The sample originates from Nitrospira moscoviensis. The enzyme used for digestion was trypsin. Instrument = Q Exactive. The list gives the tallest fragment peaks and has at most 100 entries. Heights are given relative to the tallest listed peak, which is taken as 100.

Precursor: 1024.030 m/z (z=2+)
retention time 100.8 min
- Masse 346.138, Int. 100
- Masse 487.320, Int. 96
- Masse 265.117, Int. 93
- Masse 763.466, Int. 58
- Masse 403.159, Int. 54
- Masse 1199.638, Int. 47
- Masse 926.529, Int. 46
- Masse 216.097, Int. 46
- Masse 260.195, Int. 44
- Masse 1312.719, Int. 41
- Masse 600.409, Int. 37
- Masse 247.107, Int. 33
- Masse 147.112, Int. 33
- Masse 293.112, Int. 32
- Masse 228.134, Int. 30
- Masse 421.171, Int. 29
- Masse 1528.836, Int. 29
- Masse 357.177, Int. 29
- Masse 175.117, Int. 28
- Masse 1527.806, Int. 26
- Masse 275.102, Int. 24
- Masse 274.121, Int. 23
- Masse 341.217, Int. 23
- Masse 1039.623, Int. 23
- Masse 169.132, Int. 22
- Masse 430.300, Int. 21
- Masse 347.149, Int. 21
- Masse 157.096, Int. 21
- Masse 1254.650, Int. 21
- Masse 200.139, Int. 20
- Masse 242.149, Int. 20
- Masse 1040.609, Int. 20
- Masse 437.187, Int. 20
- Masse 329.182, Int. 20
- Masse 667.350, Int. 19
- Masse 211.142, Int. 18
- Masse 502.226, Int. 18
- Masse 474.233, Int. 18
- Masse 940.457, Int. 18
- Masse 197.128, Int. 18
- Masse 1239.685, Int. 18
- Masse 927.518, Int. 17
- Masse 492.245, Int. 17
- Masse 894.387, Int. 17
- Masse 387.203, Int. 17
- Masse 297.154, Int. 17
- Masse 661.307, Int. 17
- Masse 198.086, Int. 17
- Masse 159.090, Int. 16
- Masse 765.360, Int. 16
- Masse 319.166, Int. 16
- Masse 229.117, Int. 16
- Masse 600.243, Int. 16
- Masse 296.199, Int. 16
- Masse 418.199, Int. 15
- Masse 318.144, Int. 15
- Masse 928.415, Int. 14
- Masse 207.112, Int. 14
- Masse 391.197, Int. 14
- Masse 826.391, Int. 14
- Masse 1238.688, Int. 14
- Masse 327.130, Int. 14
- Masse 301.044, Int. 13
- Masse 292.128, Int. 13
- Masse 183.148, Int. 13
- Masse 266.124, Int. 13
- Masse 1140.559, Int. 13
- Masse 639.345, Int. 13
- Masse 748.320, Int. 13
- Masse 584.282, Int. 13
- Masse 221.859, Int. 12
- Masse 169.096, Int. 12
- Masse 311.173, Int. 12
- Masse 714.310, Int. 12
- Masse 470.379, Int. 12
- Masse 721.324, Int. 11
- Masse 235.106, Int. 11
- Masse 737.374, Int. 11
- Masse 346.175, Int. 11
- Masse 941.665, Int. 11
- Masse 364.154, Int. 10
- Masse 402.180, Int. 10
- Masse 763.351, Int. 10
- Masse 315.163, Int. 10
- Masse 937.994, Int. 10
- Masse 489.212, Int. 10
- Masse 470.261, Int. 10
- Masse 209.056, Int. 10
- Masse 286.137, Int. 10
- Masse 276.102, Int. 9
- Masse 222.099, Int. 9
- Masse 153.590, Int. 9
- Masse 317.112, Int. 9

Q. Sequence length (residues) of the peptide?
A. Length: 18 residues.

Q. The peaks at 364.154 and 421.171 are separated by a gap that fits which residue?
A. Delta = 57.017; match: glycine (G) (residue mass 57.021).

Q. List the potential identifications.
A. EYAGVSQLC(+57.02)LYYIGGILK
Confidence: confident, 99%
Next best: n/a

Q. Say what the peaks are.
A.
- 346.138: b3-H2O
- 487.320: y5
- 265.117: a2
- 763.466: y7
- 403.159: b4-H2O
- 1199.638: y10
- 926.529: y8
- 216.097: SQ internal
- 260.195: y2
- 1312.719: y11
- 600.409: y6
- 147.112: y1
- 293.112: b2
- 228.134: AGV internal
- 421.171: b4
- 1527.806: y13
- 275.102: b2-H2O
- 274.121: LC(+57.02) internal
- 341.217: IGGI internal
- 1039.623: y9
- 430.300: y4
- 157.096: GV internal
- 242.149: QL internal
- 329.182: SQL internal
- 502.226: b5-H2O
- 387.203: LC(+57.02)L internal
- 297.154: VSQ-H2O internal
- 198.086: SQ-H2O internal
- 600.243: C(+57.02)LYY internal
- 207.112: YA-CO internal
- 391.197: YAGV internal
- 327.130: YY internal
- 292.128: YAG internal
- 235.106: YA internal
- 364.154: b3
- 402.180: QLC(+57.02) internal
- 315.163: VSQ internal
- 489.212: SQLC(+57.02) internal

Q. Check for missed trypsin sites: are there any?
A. It has none.

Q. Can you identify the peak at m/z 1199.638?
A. For m/z 1199.638, the assignment is y10: the last 10 residues (CLYYIGGILK), charge 1+.

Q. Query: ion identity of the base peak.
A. The ion b3-H2O accounts for m/z 346.138: the first 3 residues (EYA), charge 1+ after loss of water.